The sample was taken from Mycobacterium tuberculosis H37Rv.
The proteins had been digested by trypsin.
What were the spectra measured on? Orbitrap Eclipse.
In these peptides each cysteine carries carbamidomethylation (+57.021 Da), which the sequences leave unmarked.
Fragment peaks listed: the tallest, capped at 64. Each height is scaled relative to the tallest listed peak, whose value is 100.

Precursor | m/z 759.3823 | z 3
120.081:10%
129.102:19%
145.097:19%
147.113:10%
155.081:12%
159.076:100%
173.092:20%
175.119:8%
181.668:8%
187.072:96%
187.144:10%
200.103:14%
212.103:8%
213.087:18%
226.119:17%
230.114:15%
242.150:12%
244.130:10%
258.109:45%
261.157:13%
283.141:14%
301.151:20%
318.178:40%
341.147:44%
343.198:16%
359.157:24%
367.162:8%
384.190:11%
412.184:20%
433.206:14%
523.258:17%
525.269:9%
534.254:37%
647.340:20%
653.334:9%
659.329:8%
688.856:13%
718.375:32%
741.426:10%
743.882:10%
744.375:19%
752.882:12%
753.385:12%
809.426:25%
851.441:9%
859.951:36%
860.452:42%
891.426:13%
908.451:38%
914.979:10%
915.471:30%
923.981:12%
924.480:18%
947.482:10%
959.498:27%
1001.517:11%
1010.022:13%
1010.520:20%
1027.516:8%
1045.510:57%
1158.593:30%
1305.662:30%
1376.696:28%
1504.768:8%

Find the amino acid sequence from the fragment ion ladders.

The 3+ precursor ion, m/z 759.3823, has neutral mass 2275.125 Da.

y ladder (C-terminus first), start = water + proton (19.018):
y1 147.113: +128.095 = K
y2 261.157: +114.044 = N
y3 318.178: +57.021 = G
y4 433.206: +115.028 = D
y5 534.254: +101.048 = T
y6 647.340: +113.086 = L/I
y7 718.375: +71.035 = A
y8 908.451: +190.076 = W(+3.99)
y9 1045.510: +137.059 = H
y10 1158.593: +113.083 = L/I
y11 1305.662: +147.069 = F
y12 1376.696: +71.034 = A
y13 1504.768: +128.072 = Q
Step from the last y ion to MH+: 771.36 = a stretch that the mass alone does not identify

From a start of one proton (1.007), the b ions read from the N-terminal end:
b 187.072: +186.065 = perhaps W, or A + D, or E + G (order unknown)
b 258.109: +71.037 = A
b 359.157: +101.048 = T

b 359.157 plus y 1504.768 differs from the neutral mass plus two protons by 413.21 = a stretch that the mass alone does not identify

Reading, N- to C-terminus: (186.065 Da)AT(413.21 Da)QAFLHW[Trp->Kynurenin]ALTDGNK (unresolved stretches are given as masses). Read L as L or I.

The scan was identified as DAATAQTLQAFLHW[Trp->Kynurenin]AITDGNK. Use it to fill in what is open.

186.065 Da is DA, whose residues add up to 186.064.
413.21 Da is AQTL, whose residues add up to 413.227.
Whole peptide: calculated 2275.123 Da, measured 2275.125.

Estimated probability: 0.90
Fragment matches: 147.113 -> y1, 261.157 -> y2, 318.178 -> y3, 433.206 -> y4, 534.254 -> y5, 647.340 -> y6, 718.375 -> y7, 908.451 -> y8, 1045.510 -> y9, 523.258 -> y9 2+, 1158.593 -> y10, 1305.662 -> y11, 653.334 -> y11 2+, 1376.696 -> y12, 688.856 -> y12 2+, 1504.768 -> y13, 752.882 -> y13 2+, 809.426 -> y14 2+, 859.951 -> y15 2+, 923.981 -> y16 2+, 959.498 -> y17 2+, 1010.022 -> y18 2+, 187.072 -> b2, 258.109 -> b3, 359.157 -> b4, 129.102 -> y1-H2O, 244.130 -> y2-NH3, 301.151 -> y3-NH3, 891.426 -> y8-NH3, 743.882 -> y13-H2O 2+, 744.375 -> y13-NH3 2+, 851.441 -> y15-NH3 2+, 914.979 -> y16-H2O 2+, 915.471 -> y16-NH3 2+, 1001.517 -> y18-NH3 2+, 341.147 -> b4-H2O, 412.184 -> b5-H2O, 159.076 -> a2, 230.114 -> a3, 753.385 -> precursor-H2O 3+, 145.097 -> internal-AT-CO, 155.081 -> internal-AT-H2O, 173.092 -> internal-AT, 200.103 -> internal-AQ, 242.150 -> internal-LQ, 343.198 -> internal-QTL, 120.081 -> immonium F, 860.452 -> y15 2+ iso1, 924.480 -> y16 2+ iso1, 1010.520 -> y18 2+ iso1